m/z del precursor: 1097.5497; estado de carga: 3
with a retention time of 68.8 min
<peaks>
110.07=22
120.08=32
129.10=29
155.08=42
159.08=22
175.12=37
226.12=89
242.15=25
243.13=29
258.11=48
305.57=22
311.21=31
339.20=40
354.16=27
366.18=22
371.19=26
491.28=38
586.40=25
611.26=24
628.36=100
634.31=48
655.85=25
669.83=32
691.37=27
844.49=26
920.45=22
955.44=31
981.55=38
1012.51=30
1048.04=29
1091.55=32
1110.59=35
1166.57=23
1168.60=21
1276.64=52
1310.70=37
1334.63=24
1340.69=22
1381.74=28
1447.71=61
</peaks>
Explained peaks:
mz,ion
175.12,y1 +R
586.40,y5
844.49,y7 +EE
981.55,y8 +H
491.28,y8 2+
1110.59,y9 +E
1310.70,y11 +SL
655.85,y11 2+
1381.74,y12 +A
691.37,y12 2+
920.45,y16 2+
1012.51,y18 2+ +AL
1048.04,y19 2+ +A
1168.60,y21 2+ +LQ
1276.64,y23 2+ +SE
1340.69,y24 2+ +K
354.16,b3 +(pyro)-QIE
611.26,b5 +QE
955.44,b8 +KSE
634.31,b11 2+ +LQA
669.83,b12 2+ +A
1091.55,parent-H2O 3+
159.08,internal-AS
242.15,internal-LQ
243.13,internal-IE
258.11,internal-EQ
371.19,internal-IEQ
110.07,Imm-H
Ranking: {"(pyro)-QIEQEKSELQAALEEAEASLEHEEGKILR": "high"}
PTMs: cyclisation to pyroglutamate on the N-terminus
Calculated monoisotopic mass: 3289.6314 Da
Precursor mass error: -1.3 ppm
Explained intensity: 62%
Bond coverage: 15 of 28
Protein: Myosin-1 (Myh1, Q5SX40)
Order not shown by the fragments: Q1-E3, Q4-E5, S7-E8, L9-Q10, E14-E17, S19-L20, G25-L28

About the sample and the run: Biological source: Mus musculus. Recorded for this sample: treatment: pulsed SILAC heavy lysine diet. Digestion: trypsin. The method of fragmentation was HCD.